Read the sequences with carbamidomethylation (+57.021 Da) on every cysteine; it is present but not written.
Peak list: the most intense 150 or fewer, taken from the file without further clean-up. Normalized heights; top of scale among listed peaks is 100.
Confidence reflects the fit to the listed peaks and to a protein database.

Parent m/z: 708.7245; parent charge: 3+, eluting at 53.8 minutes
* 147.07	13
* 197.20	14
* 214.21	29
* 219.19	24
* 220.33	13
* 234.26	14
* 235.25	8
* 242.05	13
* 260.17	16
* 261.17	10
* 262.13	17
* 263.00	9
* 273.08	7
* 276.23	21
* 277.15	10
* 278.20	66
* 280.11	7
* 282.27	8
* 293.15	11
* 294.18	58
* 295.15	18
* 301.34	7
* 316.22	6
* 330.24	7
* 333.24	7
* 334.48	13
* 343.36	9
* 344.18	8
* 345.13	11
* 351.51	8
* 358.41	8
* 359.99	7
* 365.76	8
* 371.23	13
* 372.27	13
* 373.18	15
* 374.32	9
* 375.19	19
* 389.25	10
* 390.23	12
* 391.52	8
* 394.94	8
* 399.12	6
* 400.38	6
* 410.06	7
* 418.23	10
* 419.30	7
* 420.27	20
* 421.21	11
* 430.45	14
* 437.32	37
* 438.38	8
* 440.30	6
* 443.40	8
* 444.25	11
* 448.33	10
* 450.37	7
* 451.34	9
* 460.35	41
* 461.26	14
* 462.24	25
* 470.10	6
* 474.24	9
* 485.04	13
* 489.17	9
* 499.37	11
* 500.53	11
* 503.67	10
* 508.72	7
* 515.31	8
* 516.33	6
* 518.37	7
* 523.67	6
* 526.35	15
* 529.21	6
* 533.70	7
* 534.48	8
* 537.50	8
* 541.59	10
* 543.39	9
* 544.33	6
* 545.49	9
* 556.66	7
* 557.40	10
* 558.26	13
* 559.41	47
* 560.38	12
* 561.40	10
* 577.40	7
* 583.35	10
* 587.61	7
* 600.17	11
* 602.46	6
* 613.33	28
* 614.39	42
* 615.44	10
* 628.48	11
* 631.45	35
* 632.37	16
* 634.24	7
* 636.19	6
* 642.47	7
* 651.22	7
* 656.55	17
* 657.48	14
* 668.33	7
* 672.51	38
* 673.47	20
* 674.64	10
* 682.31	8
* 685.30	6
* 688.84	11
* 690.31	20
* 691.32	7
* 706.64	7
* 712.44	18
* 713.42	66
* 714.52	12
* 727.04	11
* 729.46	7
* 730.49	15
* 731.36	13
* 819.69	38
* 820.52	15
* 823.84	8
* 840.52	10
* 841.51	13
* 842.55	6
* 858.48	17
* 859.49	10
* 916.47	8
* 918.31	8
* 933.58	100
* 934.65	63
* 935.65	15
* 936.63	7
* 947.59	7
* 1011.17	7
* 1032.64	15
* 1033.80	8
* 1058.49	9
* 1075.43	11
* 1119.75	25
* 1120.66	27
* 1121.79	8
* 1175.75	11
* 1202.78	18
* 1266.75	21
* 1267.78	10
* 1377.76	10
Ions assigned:
147.07: y1
214.21: a2
260.17: y2
371.23: b3-H2O
373.18: y3
389.25: b3
443.40: y4-NH3
460.35: y4
461.26: y4 iso1
559.41: y5
613.33: b5-H2O
614.39: b5-NH3
615.44: b5-NH3 iso1
631.45: b5
632.37: b5 iso1
672.51: y6
673.47: y6 iso1
712.44: b6-H2O
713.42: b6-NH3
714.52: b6-NH3 iso1
727.04: b12++
730.49: b6
819.69: y7
820.52: y7 iso1
858.48: b7
859.49: b7 iso1
933.58: y8
934.65: y8 iso1
1032.64: y9
1033.80: y9 iso1
1119.75: y10
1266.75: y11
1267.78: y11 iso1
ID: QIFQNVQM(ox)SVNFLVSLLK
Conf.: medium
Other candidates: QLFQNVQM(ox)SVNFLVSLLK - very low
Mass alone cannot separate the I and L versions.
Observed mass: 2123.152 Da

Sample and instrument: The sample analysed here came from Arabidopsis thaliana. Experimental condition: treatment: CLE45 peptide; material: roots; dose: 20 nM; time: 3 h treatment; extract: anti-GFP immunoprecipitate, gel lane 15-250 kDa. Digestion protease: trypsin. MS used: Orbitrap Fusion. Fragment tolerance: 0.5 m/z.